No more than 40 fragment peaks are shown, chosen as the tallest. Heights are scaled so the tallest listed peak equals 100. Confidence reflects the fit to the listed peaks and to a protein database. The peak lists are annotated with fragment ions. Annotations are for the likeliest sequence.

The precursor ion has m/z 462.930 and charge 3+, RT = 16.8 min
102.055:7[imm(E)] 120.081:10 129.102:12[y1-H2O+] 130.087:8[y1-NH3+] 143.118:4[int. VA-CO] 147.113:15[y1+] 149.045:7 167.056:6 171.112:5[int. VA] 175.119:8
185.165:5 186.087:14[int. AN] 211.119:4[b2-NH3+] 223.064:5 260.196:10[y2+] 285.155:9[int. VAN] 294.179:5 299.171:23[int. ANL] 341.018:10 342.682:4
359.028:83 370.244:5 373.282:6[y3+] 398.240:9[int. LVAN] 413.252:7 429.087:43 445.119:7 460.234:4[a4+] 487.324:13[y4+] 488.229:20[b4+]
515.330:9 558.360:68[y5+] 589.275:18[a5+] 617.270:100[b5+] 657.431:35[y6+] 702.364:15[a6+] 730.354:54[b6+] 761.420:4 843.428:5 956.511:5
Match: ARMEELVANLIK [99%]
PTMs: none
Monoisotopic mass: 1385.7701 Da
Backbone bonds with an ion: 8 of 11
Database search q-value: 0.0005

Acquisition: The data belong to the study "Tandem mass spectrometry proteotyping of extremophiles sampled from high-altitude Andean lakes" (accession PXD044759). Sample details: organism: unclassified Chromatiaceae bacterium; strain: isolate SS13; material: cells. Proteins were subjected to digestion with trypsin. For these measurements the instrument was Q Exactive HF.